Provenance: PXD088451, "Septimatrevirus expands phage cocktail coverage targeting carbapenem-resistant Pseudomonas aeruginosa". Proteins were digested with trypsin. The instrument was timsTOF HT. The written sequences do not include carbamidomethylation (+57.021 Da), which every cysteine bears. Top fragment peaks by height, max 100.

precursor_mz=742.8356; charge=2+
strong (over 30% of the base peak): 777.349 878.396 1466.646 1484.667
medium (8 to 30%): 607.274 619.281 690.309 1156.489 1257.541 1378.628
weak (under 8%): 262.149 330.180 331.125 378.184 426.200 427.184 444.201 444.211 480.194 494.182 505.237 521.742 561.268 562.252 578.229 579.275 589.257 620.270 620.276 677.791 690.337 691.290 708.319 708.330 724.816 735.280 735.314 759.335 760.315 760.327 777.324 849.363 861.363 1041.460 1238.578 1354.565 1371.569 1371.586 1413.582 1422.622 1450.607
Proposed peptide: LNTDYTSANQDSR
How sure: 0.99
Lower-ranked matches: nothing close
Theoretical neutral mass: 1483.6539 Da
Bond coverage: 10 of 12
Residues the ladder does not order: Q10-D11, S12-R13
Assigned peaks: 1484.667 is parent, 878.396 is y8, 777.349 is y7, 1257.541 is y11, 690.309 is y6, 1156.489 is y10, 619.281 is y5, 607.274 is b5, 505.237 is y4, 620.270 is y11-18(2+), 444.211 is b4, 579.275 is a5, 708.319 is b6, 589.257 is b5-18, 1371.569 is y12, 1041.460 is y9, 262.149 is y2, 1354.565 is y12-17, 426.200 is b4-18, 427.184 is b4-17, 691.290 is b6-17, 759.335 is y7-18, 331.125 is internal-NTD, 760.327 is y7-17, 849.363 is b8-17, 861.363 is y8-17